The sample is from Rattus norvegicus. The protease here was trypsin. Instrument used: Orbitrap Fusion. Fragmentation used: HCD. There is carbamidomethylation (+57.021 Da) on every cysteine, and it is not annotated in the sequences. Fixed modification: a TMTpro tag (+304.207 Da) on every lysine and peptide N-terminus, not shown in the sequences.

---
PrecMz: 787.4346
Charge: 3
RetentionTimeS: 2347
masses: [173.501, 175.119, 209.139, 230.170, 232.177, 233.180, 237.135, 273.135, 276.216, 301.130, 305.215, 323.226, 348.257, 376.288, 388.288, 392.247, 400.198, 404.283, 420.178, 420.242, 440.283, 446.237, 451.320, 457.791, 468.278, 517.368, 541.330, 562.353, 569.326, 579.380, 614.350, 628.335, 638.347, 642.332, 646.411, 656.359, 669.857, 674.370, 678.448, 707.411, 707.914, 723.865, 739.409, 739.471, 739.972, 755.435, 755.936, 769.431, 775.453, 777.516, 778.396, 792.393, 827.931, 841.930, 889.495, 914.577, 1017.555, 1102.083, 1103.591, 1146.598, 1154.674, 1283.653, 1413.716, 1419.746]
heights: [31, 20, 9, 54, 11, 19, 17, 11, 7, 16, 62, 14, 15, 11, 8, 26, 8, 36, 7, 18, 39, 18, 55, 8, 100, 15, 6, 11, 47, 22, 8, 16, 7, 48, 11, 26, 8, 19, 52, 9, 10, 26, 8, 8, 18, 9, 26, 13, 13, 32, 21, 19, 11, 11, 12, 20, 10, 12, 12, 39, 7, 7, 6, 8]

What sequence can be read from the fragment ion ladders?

Neutral mass 2359.282 Da (precursor m/z 787.4346, 3+).

y series from the C-terminal end, starting value H2O + H+ (19.018):
y1 451.320: +432.302 = K(+304.21)
y2 579.380: +128.060 = Q
y3 678.448: +99.068 = V
y4 777.516: +99.068 = V
y5 914.577: +137.061 = H
Last y ion to whole peptide (MH+): 1445.71 = an unassigned stretch

The b-ion series, read from the N-terminus, with a start of 1.007 (one proton):
b1 404.283: +403.276 = V with the terminal +304.21
b2 517.368: +113.085 = L/I
b3 646.411: +129.043 = E
b4 775.453: +129.042 = E
b5 889.495: +114.042 = N
b6 1017.555: +128.060 = Q
b7 1146.598: +129.043 = E
b8 1283.653: +137.055 = H

The complement of y 914.577 lies 163.07 from b 1283.653: Y

The spectrum matches VLEENQEHYHVVQK, whose calculated mass is 2359.278 Da. The mass differences alone cannot distinguish L from I.

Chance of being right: 99%
Fragment ions: 305.215 = tag ion, 376.288 = a1, 400.198 = internal YHV, 404.283 = b1, 451.320 = y1, 457.791 = y5²⁺, 517.368 = b2, 562.353 = y2-NH3, 579.380 = y2, 642.332 = b8²⁺, 646.411 = b3, 678.448 = y3, 723.865 = b9²⁺, 775.453 = b4, 777.516 = y4, 792.393 = b10²⁺, 841.930 = b11²⁺, 889.495 = b5, 914.577 = y5, 1017.555 = b6, 1146.598 = b7, 1283.653 = b8